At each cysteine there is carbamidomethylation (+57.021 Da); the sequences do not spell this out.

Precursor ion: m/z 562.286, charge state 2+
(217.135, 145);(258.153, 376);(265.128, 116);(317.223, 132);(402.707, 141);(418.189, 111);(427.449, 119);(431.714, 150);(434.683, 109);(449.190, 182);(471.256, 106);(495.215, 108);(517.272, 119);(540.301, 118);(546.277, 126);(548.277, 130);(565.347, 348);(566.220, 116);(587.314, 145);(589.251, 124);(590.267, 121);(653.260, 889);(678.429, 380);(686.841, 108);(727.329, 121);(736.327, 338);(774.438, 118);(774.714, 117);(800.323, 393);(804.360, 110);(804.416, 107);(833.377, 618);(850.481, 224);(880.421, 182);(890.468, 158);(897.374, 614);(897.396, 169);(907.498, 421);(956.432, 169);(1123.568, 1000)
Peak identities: 565.347 (y4), 678.429 (y5 +I), 850.481 (y7 +GD), 907.498 (y8 +G), 890.468 (y8-NH3), 1123.568 (precursor)
Ranking:
- DTGGDIYVKR - probable
Intensity explained: 27%
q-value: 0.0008
Protein: Small ribosomal subunit protein mS45 (bot1, O60096)
Neutral mass: 1122.557 Da
Order not shown by the fragments: D1-T2, G4-D5, Y7-R10
Another precursor seems to contribute: KVPFSEDM(+15.99)R [z=2] - 566.220 (y4), 653.260 (y5), 800.323 (y6), 897.374 (y7)

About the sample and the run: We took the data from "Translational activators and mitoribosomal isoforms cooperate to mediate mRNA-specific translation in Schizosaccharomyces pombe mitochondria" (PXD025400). Organism of origin: Schizosaccharomyces pombe 927. Cleaved with trypsin. The instrument used was timsTOF Pro.